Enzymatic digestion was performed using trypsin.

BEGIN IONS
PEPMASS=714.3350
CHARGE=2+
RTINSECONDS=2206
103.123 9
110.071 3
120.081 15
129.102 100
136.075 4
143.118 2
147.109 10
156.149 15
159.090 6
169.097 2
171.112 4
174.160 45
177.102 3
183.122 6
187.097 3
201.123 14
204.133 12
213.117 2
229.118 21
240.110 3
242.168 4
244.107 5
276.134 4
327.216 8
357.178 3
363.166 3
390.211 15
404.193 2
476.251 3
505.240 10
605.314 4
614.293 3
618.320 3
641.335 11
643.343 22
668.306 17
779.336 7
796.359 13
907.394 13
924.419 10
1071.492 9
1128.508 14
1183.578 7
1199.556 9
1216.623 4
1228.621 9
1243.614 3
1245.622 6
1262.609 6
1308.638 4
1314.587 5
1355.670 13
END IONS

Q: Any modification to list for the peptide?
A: No reportable modification.

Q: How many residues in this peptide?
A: Length: 12 residues.

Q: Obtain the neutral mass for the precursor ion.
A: Result 1426.655 Da; calc: (m/z − 1.00728) × 2.

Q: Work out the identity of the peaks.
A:
204.133 y2
390.211 y3
505.240 y4
668.306 y5
796.359 y6
924.419 y7
1071.492 y8
1128.508 y9
1199.556 y10
1314.587 y11
229.118 b2
357.178 b4
129.102 y1-H2O
779.336 y6-NH3
907.394 y7-NH3
614.293 b6-H2O
201.123 a2
276.134 AGF internal
404.193 FQQ internal
120.081 F immonium
136.075 Y immonium
159.090 W immonium

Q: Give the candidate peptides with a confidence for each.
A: LDAGFQQYDWGK
Confidence: confident